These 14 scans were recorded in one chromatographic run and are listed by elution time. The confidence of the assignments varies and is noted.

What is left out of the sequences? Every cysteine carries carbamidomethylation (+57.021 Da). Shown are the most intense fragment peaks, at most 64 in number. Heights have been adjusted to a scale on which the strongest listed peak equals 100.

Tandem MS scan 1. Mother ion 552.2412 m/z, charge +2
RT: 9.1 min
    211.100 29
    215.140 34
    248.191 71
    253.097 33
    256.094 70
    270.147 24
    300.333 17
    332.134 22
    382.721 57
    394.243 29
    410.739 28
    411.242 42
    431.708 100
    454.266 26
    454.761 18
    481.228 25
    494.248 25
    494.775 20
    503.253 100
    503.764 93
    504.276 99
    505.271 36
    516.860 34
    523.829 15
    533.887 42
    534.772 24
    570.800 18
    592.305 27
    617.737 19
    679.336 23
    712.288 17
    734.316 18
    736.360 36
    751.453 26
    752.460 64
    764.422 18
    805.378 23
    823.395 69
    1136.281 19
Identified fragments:
503.253,precursor-H3PO4++
248.191,y2
823.395,y8
505.271,y4
736.360,y7
253.097,a2
592.305,y5
270.147,b3-H3PO4
805.378,y8-H2O
679.336,y6
Proposed sequence: S[Phospho]LSGSSPCPK[Label:2H(4)], probability 99%
Mass error: +1.0 ppm; Cleavages seen: 6 of 9; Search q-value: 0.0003; From protein: Serine/arginine repetitive matrix protein 2 (SRRM2, Q9UQ35); Observed mass: 1102.468 Da; Order not fixed by the main ion series: S1-L2, P7-C8, P9-K10

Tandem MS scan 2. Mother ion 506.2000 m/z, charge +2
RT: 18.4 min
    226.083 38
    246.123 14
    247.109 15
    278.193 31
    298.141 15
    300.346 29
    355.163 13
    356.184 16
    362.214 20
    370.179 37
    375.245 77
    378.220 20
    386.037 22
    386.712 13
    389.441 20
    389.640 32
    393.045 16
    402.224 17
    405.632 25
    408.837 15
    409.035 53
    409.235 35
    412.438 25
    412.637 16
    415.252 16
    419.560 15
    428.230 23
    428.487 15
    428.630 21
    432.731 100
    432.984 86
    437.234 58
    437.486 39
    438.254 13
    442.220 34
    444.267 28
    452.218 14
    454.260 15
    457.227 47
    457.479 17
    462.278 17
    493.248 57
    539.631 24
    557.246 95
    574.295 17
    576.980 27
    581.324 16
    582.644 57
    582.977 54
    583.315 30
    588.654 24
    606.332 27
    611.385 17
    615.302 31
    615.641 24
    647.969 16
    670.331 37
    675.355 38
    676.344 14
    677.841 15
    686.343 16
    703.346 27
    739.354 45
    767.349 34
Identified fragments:
557.246,y4
493.248,y4-CH4SO
739.354,y6-H3PO4
670.331,y5
370.179,y6-H3PO4++
442.220,y3
606.332,y5-CH4SO
378.220,y3-CH4SO
Proposed sequence: SSS[Phospho]LDM[Oxidation]NR[Label:13C(6)], probability 50%; or S[Phospho]SSLDM[Oxidation]NR[Label:13C(6)], probability 5%
These differ only in where the modification sits.
Observed mass: 1010.385 Da

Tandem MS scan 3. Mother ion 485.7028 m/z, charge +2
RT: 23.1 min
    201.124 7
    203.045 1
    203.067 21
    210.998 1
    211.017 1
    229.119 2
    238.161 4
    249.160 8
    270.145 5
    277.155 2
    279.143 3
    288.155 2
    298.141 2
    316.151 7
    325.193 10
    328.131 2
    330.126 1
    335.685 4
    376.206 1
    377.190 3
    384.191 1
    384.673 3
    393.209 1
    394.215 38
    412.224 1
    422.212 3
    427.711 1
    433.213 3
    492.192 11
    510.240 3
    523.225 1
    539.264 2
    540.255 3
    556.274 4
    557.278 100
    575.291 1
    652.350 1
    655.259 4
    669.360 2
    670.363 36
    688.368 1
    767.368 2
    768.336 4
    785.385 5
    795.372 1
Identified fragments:
557.278,y5-H3PO4
394.215,y4-H3PO4
670.363,y6-H3PO4
203.067,b2
492.192,y4
325.193,y3
249.160,internal LY-CO
316.151,b3
201.124,internal DL-CO
785.385,y7-H3PO4
655.259,y5
335.685,y6-H3PO4++
768.336,y6
238.161,y2
279.143,y5-H3PO4++
384.673,y6++
328.131,y5++
298.141,b3-H2O
229.119,internal DL
277.155,internal LY
288.155,a3
Proposed sequence: SDLYS[Phospho]SGR[Label:13C(6)], probability 98%
Mass error: +1.1 ppm; Cleavages seen: 5 of 7; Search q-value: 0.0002; From protein: RNA-binding motif protein, X chromosome (RBMX, P38159); Observed mass: 969.391 Da; Order not fixed by the main ion series: S1-D2, G7-R8

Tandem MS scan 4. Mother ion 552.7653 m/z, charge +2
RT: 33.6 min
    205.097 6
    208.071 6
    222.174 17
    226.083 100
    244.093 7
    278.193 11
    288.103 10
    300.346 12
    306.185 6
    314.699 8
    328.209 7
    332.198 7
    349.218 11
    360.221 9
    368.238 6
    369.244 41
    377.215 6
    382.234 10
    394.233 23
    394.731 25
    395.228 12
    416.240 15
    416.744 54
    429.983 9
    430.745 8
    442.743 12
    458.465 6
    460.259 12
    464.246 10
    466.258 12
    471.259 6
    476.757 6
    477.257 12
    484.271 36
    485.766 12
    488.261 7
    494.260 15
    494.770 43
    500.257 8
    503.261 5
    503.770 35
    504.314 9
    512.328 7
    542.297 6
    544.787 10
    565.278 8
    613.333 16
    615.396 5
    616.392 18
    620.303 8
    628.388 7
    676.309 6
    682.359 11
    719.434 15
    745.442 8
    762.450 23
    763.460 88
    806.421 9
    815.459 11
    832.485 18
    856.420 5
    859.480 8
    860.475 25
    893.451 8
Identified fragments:
763.460,y6
416.744,y7-H3PO4++
369.244,y3
484.271,y4
832.485,y7-H3PO4
616.392,y5
222.174,y2
460.259,y8-H3PO4++
466.258,y4-H2O
382.234,y6++
745.442,y6-H2O
244.093,b3-H3PO4
856.420,b8-H3PO4
Proposed sequence: SSS[Phospho]FK[Label:2H(4)]DFAK[Label:2H(4)], probability 95%
Mass error: +1.8 ppm; Cleavages seen: 5 of 8; From protein: SAM and SH3 domain-containing protein 3 (SASH3, O75995); Observed mass: 1103.516 Da; Order not fixed by the main ion series: S1-S3, A8-K9

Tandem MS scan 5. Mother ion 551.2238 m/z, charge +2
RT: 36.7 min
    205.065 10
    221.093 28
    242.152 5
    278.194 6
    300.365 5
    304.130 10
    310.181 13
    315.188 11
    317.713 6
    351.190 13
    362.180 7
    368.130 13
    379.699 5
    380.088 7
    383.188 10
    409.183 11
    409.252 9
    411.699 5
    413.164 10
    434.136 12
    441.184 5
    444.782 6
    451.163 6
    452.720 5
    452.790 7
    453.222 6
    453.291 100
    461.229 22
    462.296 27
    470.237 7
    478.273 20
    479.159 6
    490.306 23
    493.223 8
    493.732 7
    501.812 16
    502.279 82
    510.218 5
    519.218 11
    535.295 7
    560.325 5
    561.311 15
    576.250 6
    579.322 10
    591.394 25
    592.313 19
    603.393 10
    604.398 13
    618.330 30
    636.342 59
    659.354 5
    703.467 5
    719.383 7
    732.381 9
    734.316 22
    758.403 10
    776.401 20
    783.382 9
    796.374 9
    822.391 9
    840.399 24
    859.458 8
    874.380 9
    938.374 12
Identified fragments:
636.342,y6-H3PO4
221.093,b2
840.399,y8-H3PO4
734.316,y6
478.273,y4-H3PO4
310.181,y2
368.130,b3
938.374,y8
409.183,y7-CH4SO++
579.322,y5-H3PO4
304.130,b3-CH4SO
783.382,y7-H3PO4
409.252,y3
874.380,y8-CH4SO
576.250,y4
441.184,y7++
Proposed sequence: YGM[Oxidation]GTS[Phospho]VER[Label:13C(6)], probability 99%
Mass error: +2.3 ppm; Cleavages seen: 6 of 8; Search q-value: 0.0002; From protein: Pyruvate dehydrogenase E1 component subunit alpha, somatic form, mitochondrial (PDHA1, P08559); Observed mass: 1100.433 Da; Order not fixed by the main ion series: G4-T5, E8-R9

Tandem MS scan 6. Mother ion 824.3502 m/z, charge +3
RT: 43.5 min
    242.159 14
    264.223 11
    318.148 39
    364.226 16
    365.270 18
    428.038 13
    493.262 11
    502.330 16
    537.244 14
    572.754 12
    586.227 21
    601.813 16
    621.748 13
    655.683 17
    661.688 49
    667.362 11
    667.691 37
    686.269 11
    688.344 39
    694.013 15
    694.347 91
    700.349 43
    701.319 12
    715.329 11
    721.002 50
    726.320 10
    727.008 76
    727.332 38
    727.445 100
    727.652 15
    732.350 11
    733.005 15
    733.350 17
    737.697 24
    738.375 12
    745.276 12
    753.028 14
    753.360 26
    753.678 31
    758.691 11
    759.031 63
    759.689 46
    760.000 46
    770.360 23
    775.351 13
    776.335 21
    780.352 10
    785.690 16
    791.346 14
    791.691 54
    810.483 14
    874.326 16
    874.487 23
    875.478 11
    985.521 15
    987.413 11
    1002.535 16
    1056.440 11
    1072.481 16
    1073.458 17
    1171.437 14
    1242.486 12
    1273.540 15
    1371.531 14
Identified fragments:
727.445,y6
791.691,precursor-H3PO4+++
874.487,y7
776.335,b7-H3PO4
586.227,b10-H3PO4++
365.270,y3
502.330,y4
1002.535,y8
601.813,y10++
364.226,y6++
874.326,b7
985.521,y8-NH3
810.483,y7-CH4SO
1371.531,b12-H3PO4
1171.437,b10-H3PO4
621.748,b11-H3PO4++
1242.486,b11-H3PO4
745.276,b6
264.223,y2
686.269,b12-H3PO4++
987.413,b8
1056.440,b9-H3PO4
493.262,y8-NH3++
Proposed sequence: K[Label:2H(4)]NES[Phospho]SDEIS[Phospho]DAEQM[Oxidation]PQHTLK[Label:2H(4)], probability 55%; or K[Label:2H(4)]NESS[Phospho]DEIS[Phospho]DAEQM[Oxidation]PQHTLK[Label:2H(4)], probability 40%
These differ only in where the modification sits.
From protein: Chromodomain-helicase-DNA-binding protein 9 (CHD9, Q3L8U1); Observed mass: 2470.029 Da

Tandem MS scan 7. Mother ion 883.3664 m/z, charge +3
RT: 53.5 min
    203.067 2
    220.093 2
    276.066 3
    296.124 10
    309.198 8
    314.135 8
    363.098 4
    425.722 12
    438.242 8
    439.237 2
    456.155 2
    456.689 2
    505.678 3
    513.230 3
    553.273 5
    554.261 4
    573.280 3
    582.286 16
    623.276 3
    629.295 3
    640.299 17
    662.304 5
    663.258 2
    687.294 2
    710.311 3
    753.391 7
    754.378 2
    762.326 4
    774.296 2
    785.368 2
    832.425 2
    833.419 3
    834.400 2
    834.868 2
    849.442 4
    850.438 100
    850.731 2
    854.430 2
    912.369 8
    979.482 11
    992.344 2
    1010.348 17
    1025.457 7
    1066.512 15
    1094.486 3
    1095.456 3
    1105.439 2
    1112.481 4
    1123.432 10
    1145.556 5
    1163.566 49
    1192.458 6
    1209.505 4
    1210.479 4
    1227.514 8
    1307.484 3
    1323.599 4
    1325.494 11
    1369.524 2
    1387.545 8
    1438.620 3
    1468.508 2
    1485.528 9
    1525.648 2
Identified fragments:
850.438,y7
1163.566,y10
1010.348,b9
640.299,y5
582.286,y10++
1066.512,y9
425.722,y7++
979.482,y8
1325.494,b12
1123.432,b10
296.124,internal PSE-H2O
1485.528,b13
1387.545,b13-H3PO4
438.242,y3
1227.514,b12-H3PO4
309.198,y2
912.369,b9-H3PO4
314.135,internal PSE
1025.457,b10-H3PO4
753.391,y6
1192.458,b11-H2O
662.304,y11++
553.273,y4
1145.556,y10-H2O
1323.599,y11
363.098,internal SDC
554.261,b5
1210.479,b11
1112.481,b11-H3PO4
505.678,b9++
623.276,b6-H3PO4
276.066,internal DC
513.230,b10-H3PO4++
573.280,y10-H2O++
710.311,b7-H3PO4
1438.620,y12
1307.484,b12-H2O
833.419,y7-NH3
439.237,b4
992.344,b9-H2O
1105.439,y19++
203.067,internal SD
832.425,y7-H2O
1525.648,y13
456.689,b9-H3PO4++
663.258,b12++
Proposed sequence: ISHTDS[Phospho]SSDLSDCPSEPLSDEQR[Label:13C(6)], probability 55%; or ISHTDSS[Phospho]SDLSDCPSEPLSDEQR[Label:13C(6)], probability 30%; or ISHTDSSS[Phospho]DLSDCPSEPLSDEQR[Label:13C(6)], probability 5%
These differ only in where the modification sits.
From protein: Microtubule cross-linking factor 1 (MTCL1, Q9Y4B5); Observed mass: 2647.077 Da

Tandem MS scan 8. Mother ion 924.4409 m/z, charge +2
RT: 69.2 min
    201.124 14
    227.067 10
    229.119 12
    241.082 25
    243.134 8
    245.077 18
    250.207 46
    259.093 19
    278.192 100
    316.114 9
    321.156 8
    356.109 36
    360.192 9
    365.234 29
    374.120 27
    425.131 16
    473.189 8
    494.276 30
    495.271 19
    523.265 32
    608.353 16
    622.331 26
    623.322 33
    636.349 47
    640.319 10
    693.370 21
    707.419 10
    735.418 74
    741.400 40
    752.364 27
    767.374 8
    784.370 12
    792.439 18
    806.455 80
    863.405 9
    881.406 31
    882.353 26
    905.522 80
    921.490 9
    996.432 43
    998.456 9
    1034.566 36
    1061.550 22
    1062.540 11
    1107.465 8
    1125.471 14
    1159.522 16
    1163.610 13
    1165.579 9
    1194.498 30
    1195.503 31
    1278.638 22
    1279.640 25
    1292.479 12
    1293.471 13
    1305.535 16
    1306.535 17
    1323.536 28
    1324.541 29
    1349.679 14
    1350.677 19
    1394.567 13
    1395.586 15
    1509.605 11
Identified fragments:
278.192,y2
741.400,y7
1061.550,y11-H3PO4
1159.522,y11
243.134,b2
Proposed sequence: LEPVYSPPGS[Phospho]PPPGDPR[Label:13C(6)], probability 30%; or LEPVYS[Phospho]PPGSPPPGDPR[Label:13C(6)], probability 15%
These differ only in where the modification sits.
Observed mass: 1846.867 Da

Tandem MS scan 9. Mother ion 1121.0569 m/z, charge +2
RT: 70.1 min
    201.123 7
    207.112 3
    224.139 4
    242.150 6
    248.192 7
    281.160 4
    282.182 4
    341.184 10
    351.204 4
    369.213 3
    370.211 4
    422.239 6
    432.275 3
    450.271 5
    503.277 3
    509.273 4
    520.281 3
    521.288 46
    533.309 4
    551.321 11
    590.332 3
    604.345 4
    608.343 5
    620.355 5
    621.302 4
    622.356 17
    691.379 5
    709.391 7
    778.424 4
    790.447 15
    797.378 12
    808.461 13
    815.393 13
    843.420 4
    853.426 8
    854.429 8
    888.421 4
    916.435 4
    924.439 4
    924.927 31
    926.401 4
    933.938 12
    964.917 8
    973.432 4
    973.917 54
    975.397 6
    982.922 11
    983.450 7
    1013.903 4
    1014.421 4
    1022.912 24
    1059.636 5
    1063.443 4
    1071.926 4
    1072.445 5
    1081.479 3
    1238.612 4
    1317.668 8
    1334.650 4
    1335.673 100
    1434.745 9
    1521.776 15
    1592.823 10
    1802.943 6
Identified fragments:
1335.673,y14
521.288,y5
622.356,b7-H3PO4
1521.776,y16
808.461,b9-H3PO4
551.321,b6-H3PO4
341.184,b4-H3PO4
1592.823,y17
1434.745,y15
1317.668,y14-H2O
201.123,b2
709.391,b8-H3PO4
1802.943,y19
620.355,y6
778.424,y8
282.182,internal PIA
1238.612,y13
888.421,b9-H2O
503.277,y5-H2O
369.213,internal PIAS
Proposed sequence: TVGT[Phospho]PIASVPGSTNTGTVPGSEK[Label:2H(4)], probability 85%
Mass error: +5.2 ppm; Cleavages seen: 10 of 22; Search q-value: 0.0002; From protein: 26S proteasome non-ATPase regulatory subunit 1 (PSMD1, Q99460); Observed mass: 2240.099 Da; Order not fixed by the main ion series: T1-V2, G3-T4, P5-I6, G11-T15, G16-T17, P19-K23

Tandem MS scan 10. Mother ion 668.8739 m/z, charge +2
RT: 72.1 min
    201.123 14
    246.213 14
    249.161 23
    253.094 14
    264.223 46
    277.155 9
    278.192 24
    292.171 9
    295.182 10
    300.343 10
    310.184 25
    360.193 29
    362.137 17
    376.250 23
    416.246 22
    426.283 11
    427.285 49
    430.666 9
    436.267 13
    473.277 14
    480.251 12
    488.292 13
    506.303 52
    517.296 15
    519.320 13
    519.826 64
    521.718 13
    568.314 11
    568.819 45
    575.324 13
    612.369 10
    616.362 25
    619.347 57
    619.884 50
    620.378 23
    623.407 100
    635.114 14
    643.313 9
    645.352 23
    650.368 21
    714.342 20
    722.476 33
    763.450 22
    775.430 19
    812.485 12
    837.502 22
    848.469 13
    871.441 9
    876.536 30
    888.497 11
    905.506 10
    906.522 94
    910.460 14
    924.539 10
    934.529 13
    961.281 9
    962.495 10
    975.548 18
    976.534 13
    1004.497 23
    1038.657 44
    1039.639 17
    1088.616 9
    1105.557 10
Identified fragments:
623.407,y5
906.522,y8-H3PO4
519.826,y9-H3PO4++
619.884,precursor-H3PO4++
427.285,y3
264.223,y2
568.819,y9++
722.476,y6
360.193,internal PVY
616.362,b6-H3PO4
1004.497,y8
249.161,internal YL-CO
837.502,y7
714.342,b6
975.548,b9-H3PO4
517.296,b5-H3PO4
201.123,b2
246.213,y2-H2O
910.460,b8
473.277,internal PVYL
812.485,b8-H3PO4
277.155,internal YL
Proposed sequence: SIK[Label:2H(4)]S[Phospho]DVPVYLK[Label:2H(4)], probability 99%
Mass error: +3.1 ppm; Cleavages seen: 7 of 10; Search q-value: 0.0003; From protein: Centrosomal protein of 170 kDa (CEP170, Q5SW79); Observed mass: 1335.733 Da; Order not fixed by the main ion series: S1-I2, P7-V8, L10-K11

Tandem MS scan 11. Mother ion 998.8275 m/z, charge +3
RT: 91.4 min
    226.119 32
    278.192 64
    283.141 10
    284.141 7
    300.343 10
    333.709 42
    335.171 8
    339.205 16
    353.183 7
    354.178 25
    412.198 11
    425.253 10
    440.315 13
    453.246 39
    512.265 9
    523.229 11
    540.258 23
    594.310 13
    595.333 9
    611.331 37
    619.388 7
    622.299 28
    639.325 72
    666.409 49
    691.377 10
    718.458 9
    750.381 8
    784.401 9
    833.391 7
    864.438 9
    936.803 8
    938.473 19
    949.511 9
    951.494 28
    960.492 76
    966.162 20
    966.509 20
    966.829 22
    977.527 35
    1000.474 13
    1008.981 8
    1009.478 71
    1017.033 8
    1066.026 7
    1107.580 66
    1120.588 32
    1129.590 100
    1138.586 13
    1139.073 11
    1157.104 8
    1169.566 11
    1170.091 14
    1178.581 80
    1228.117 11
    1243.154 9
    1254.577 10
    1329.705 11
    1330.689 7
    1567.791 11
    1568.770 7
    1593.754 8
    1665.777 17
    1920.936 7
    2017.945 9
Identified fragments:
1129.590,y21-H3PO4++
1178.581,y21++
960.492,b9-NH3
639.325,b6
1009.478,y18++
278.192,y2
666.409,y5
333.709,y5++
453.246,internal PQGAV
611.331,a6
977.527,b9
226.119,internal PQ
622.299,b6-NH3
354.178,internal PQGA
540.258,b5
966.162,precursor-H3PO4+++
1665.777,y14
339.205,internal PQL
440.315,y3
1000.474,y18-H2O++
523.229,b5-NH3
412.198,b3
1169.566,y21-H2O++
1228.117,y22++
1329.705,b13
1567.791,y14-H3PO4
283.141,internal PQG
2017.945,y18
864.438,b8
1243.154,y24-H3PO4++
512.265,a5
784.401,y14-H3PO4++
1017.033,y19-H3PO4++
936.803,y26+++
1066.026,y19++
353.183,internal PPSA
284.141,b2
833.391,y14++
Proposed sequence: WPQGAVPQLPPSAPATSEMTTT[Phospho]PER[Label:13C(6)]PR[Label:13C(6)], probability 50%; or WPQGAVPQLPPSAPATS[Phospho]EMTTTPER[Label:13C(6)]PR[Label:13C(6)], probability 15%; or WPQGAVPQLPPSAPATSEMT[Phospho]TTPER[Label:13C(6)]PR[Label:13C(6)], probability 10%; or WPQGAVPQLPPSAPAT[Phospho]SEMTTTPER[Label:13C(6)]PR[Label:13C(6)], probability 5%
These differ only in where the modification sits.
From protein: Multifunctional protein CAD (CAD, P27708); Observed mass: 2993.461 Da

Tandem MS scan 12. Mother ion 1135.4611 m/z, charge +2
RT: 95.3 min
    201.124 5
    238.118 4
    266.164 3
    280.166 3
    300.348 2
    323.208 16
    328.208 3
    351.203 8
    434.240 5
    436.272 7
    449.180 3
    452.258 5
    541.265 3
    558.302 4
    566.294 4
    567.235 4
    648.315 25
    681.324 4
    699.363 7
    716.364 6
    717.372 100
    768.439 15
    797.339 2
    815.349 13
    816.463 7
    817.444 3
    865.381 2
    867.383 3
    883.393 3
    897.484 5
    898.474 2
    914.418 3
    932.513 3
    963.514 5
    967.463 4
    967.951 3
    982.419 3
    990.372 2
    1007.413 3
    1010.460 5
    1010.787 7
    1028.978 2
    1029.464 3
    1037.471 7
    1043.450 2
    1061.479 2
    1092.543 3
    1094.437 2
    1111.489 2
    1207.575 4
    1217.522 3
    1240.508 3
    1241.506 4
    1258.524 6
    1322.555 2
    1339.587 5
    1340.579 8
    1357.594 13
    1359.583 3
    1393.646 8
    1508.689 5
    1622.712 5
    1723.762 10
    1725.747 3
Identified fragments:
717.372,y7-H3PO4
1357.594,b13-H3PO4
815.349,y7
1723.762,y16-H3PO4
351.203,b4-H3PO4
1393.646,y13-H3PO4
436.272,y4
1258.524,b12-H3PO4
1622.712,y15-H3PO4
963.514,y9-H3PO4
1207.575,y11-H3PO4
238.118,b3-H3PO4
681.324,b7-H3PO4
566.294,b6-H3PO4
266.164,y2
1092.543,y10-H3PO4
541.265,internal PITND
982.419,b10-H3PO4
867.383,b9-H3PO4
449.180,b4
914.418,y8
1061.479,y9
797.339,y7-H2O
Proposed sequence: AS[Phospho]PITNDGEDEFVPS[Phospho]DGLDK[Label:2H(4)], probability 99%
Mass error: +2.7 ppm; Cleavages seen: 6 of 19; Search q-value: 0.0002; From protein: DNA topoisomerase 2-beta (TOP2B, Q02880); Observed mass: 2268.908 Da; Order not fixed by the main ion series: A1-I4, T5-E11, P14-D16, G17-L18, D19-K20

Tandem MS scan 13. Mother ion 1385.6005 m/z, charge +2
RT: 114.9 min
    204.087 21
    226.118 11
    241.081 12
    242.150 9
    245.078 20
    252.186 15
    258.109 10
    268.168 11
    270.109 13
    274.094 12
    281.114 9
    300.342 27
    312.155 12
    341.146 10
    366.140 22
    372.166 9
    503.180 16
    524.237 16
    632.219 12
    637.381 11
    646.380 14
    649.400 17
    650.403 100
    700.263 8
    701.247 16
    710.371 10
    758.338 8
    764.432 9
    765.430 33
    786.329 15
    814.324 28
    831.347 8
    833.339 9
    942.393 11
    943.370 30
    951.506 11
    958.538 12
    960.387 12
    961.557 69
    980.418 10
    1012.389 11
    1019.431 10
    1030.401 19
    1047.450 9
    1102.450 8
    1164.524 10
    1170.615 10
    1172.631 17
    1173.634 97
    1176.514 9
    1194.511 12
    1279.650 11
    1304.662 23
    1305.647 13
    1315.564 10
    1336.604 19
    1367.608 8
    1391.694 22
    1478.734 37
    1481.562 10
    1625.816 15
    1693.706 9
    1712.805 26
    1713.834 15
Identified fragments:
650.403,y6
1173.634,y11
961.557,y9
1478.734,y14
765.430,y7
1712.805,y16
1304.662,y12
1391.694,y13
245.078,internal DE
1336.604,precursor-H3PO4++
503.180,b4-NH3
524.237,internal PDPVD
252.186,y2
1625.816,y15
960.387,b8-H3PO4
312.155,internal DPV
1194.511,b10-H3PO4
632.219,b5-NH3
831.347,b7-H3PO4
Proposed sequence: QFDEES[Phospho]LESFSSMPDPVDPTTVTK[Label:2H(4)], probability 70%; or QFDEESLES[Phospho]FSSMPDPVDPTTVTK[Label:2H(4)], probability 20%
These differ only in where the modification sits.
From protein: Pericentriolar material 1 protein (PCM1, Q15154); Observed mass: 2769.186 Da

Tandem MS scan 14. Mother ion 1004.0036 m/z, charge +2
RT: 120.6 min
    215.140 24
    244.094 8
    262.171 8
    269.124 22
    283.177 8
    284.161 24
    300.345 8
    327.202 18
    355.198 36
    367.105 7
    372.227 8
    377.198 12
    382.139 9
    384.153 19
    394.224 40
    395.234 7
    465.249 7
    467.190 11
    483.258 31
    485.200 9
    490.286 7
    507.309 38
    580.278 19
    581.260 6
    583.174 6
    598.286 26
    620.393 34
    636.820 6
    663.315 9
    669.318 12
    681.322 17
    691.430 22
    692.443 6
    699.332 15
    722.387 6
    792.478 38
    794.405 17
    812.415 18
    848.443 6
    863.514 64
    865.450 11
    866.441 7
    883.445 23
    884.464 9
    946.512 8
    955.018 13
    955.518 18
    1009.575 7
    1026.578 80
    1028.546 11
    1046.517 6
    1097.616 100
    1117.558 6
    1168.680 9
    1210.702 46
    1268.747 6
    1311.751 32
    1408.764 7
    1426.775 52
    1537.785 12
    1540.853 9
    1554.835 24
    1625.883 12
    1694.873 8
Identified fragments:
1097.616,y10
1026.578,y9
863.514,y8
1426.775,y13
1210.702,y11
394.224,y3
792.478,y7
507.309,y4
355.198,b4-H3PO4
620.393,y5
1311.751,y12
483.258,b5-H3PO4
598.286,b6-H3PO4
284.161,b3-H3PO4
215.140,b2
1554.835,y14
691.430,y6
812.415,b8-H3PO4
955.518,precursor-H3PO4++ isotope
699.332,b7-H3PO4
955.018,precursor-H3PO4++
377.198,y3-NH3
1625.883,y15
382.139,b3
262.171,y2-H2O
244.094,internal QD
367.105,internal S[Phospho]AQ
1408.764,y13-H2O
490.286,y4-NH3
1046.517,b10-H3PO4
1117.558,b11-H3PO4
Proposed sequence: TIS[Phospho]AQDTLAYATALLNEK[Label:2H(4)], probability 95%
Mass error: +0.8 ppm; Cleavages seen: 14 of 17; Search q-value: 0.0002; From protein: Ubiquitin carboxyl-terminal hydrolase 24 (USP24, Q9UPU5); Observed mass: 2005.993 Da; Order not fixed by the main ion series: T1-I2, N16-K18

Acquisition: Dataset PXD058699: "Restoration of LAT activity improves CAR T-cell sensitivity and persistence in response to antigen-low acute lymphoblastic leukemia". organism=Homo sapiens. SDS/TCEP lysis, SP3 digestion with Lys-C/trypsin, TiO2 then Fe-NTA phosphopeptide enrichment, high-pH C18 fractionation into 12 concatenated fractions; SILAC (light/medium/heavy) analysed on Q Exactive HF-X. Sample details: strain: Jurkat (CD22BBz CAR clone) co-incubated with NALM6; material: cells; time: 15 min co-incubation; extract: phosphopeptides (TiO2 and Fe-NTA enrichment); fraction: high pH fraction 6. The digestion used trypsin. These are HCD spectra acquired on Q Exactive HF-X.